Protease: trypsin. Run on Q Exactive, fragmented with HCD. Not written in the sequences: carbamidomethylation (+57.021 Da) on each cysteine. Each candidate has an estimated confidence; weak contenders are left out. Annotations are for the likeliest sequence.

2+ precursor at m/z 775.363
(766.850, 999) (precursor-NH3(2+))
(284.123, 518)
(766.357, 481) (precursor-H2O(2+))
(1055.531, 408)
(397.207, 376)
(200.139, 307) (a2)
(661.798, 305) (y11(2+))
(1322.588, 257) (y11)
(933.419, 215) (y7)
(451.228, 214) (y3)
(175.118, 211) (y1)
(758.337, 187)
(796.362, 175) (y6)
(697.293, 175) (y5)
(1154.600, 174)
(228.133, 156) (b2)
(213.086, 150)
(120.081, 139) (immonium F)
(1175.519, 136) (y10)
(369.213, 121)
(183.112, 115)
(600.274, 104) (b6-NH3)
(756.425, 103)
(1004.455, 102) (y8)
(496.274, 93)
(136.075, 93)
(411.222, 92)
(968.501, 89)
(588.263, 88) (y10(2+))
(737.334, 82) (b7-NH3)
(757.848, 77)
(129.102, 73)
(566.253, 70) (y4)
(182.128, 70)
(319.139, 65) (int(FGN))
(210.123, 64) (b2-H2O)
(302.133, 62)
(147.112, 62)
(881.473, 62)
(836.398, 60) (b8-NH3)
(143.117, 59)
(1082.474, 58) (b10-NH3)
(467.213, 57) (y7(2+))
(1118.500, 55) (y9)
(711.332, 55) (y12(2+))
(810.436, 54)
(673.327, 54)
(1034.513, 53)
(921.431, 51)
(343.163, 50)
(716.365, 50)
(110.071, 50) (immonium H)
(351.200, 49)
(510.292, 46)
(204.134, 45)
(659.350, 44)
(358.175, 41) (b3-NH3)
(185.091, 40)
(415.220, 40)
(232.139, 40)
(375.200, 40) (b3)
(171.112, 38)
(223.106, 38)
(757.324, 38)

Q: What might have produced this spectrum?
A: QVFGNAHVMN[Deamidated]FER
Confidence in the match: firm, 99%